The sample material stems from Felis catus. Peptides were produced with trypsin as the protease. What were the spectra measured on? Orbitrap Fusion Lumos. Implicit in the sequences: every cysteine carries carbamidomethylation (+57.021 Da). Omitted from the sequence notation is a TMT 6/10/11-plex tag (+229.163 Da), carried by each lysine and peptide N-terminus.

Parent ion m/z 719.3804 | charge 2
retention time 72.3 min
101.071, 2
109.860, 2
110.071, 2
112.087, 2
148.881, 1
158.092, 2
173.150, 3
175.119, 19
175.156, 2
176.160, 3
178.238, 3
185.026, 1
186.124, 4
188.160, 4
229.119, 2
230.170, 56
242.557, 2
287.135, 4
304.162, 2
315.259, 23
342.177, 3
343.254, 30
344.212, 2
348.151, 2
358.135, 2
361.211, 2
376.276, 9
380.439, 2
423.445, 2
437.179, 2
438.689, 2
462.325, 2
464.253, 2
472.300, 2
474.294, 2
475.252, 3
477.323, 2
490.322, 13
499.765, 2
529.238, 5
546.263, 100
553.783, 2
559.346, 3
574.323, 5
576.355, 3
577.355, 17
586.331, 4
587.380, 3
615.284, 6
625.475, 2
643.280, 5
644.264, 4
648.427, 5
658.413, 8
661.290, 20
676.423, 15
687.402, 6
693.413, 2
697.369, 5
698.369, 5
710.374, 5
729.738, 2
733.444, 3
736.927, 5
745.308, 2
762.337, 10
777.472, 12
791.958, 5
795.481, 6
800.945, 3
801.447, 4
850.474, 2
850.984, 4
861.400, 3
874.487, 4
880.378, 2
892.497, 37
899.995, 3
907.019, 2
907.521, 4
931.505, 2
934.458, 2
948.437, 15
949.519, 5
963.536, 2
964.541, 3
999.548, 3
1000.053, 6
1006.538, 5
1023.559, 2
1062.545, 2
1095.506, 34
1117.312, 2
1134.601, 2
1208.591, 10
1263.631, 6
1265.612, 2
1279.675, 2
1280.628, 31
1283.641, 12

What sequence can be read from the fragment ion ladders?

With m/z 719.3804 and charge 2+, the precursor has a neutral mass of 1436.746 Da.

y ladder from the C-terminus, baseline water + proton = 19.018:
y1 175.119: +156.101 = R
y2 304.162: +129.043 = E
y 546.263: +242.101 = a mass that would fit N + Q
y 661.290: +115.027 = possibly D
y 762.337: +101.047 = T
y 861.400: +99.063 = V
y 948.437: +87.037 = S
y 1095.506: +147.069 = F
From the last y ion up to MH+: 342.25 = L/I with the terminal +229.16

Series: b; read from: N-terminus; start: a proton (1.007):
b1 343.254: +342.247 = L/I with the terminal +229.16
b2 490.322: +147.068 = F
b3 577.355: +87.033 = S
b4 676.423: +99.068 = V
b5 777.472: +101.049 = T
b6 892.497: +115.025 = possibly D
b7 949.519: +57.022 = G
b8 1006.538: +57.019 = G
b9 1134.601: +128.063 = Q
b10 1263.631: +129.030 = E
MH+ minus water minus the last b ion: 156.11 = R

So far the sequence reads LFSVT{115.025}GGQER, with masses in place of the unread parts. L stands for leucine or isoleucine, which have the same mass.

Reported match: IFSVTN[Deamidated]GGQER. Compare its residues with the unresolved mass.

N[Deamidated] accounts for the 115.025 gap (calc. 115.027).
Its calculated mass is 1436.746 Da, and the precursor gives 1436.746.

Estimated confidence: 99%
Peak identities: 101.071 (immonium Q), 112.087 (immonium R-NH3), 158.092 (y(1)-NH3), 175.119 (y(1)), 230.170 (tag ion), 287.135 (y(2)-NH3), 304.162 (y(2)), 315.259 (a(1)), 343.254 (b(1)), 358.135 (int. N[Deamidated]GGQ), 462.325 (a(2)), 490.322 (b(2)), 529.238 (y(5)-NH3), 546.263 (y(5)), 559.346 (b(3)-H2O), 577.355 (b(3)), 643.280 (y(6)-H2O), 644.264 (y(6)-NH3), 648.427 (a(4)), 658.413 (b(4)-H2O), 661.290 (y(6)), 676.423 (b(4)), 710.374 (precursor-H2O(2+)), 745.308 (y(7)-NH3), 762.337 (y(7)), 777.472 (b(5)), 861.400 (y(8)), 874.487 (b(6)-H2O), 892.497 (b(6)), 931.505 (b(7)-H2O), 948.437 (y(9)), 949.519 (b(7)), 1006.538 (b(8)), 1095.506 (y(10)), 1134.601 (b(9)), 1263.631 (b(10))